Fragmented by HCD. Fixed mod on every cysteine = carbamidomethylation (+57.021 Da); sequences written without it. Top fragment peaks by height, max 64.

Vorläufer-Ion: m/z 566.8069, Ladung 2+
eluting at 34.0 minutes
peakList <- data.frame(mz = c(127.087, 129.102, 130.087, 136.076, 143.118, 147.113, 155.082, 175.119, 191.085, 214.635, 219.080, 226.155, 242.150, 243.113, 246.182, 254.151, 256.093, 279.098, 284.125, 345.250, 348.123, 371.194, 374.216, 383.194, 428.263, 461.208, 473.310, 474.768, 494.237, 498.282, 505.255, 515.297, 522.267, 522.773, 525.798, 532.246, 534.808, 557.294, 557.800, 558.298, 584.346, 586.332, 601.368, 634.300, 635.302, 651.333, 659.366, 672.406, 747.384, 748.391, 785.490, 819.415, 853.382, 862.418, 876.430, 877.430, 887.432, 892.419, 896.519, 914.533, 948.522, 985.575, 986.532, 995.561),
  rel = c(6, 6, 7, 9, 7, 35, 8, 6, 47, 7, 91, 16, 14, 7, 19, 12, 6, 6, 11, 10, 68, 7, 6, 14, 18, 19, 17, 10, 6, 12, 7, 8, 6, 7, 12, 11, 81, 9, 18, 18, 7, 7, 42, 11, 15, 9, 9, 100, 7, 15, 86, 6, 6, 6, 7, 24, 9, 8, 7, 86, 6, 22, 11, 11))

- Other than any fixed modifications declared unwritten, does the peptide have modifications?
  Yes; oxidation on M1.

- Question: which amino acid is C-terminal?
  Lysine (K).

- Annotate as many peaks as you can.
  y1 at 147.113, y2 at 246.182, y3 at 345.250, y4 at 473.310, y5 at 601.368, y6 at 672.406, y7 at 785.490, y8 at 914.533, y9 at 985.575, b2 at 219.080, b3 at 348.123, b4 at 461.208, b5 at 532.246, b8 at 887.432, y1-H2O at 129.102, y1-NH3 at 130.087, y5-NH3 at 584.346, y8-H2O at 896.519, b2-CH4SO at 155.082, b3-CH4SO at 284.125, a2 at 191.085, p-CH4SO(2+) at 534.808, p-H2O(2+) at 557.800, p-NH3(2+) at 558.298

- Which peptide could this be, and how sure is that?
  M[Oxidation]AELAQQVVK [firm]

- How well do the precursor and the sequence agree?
  By calculation the m/z is 566.8052, which means an error of +3.0 ppm.

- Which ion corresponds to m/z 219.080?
  Peak m/z 219.080 -> b2: the first 2 residues (MA), charge 1+.

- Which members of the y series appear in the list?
  y1, y2, y3, y4, y5, y6, y7, y8 and y9.

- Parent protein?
  Transcription factor EB (TFEB, P19484), residues 338 to 347.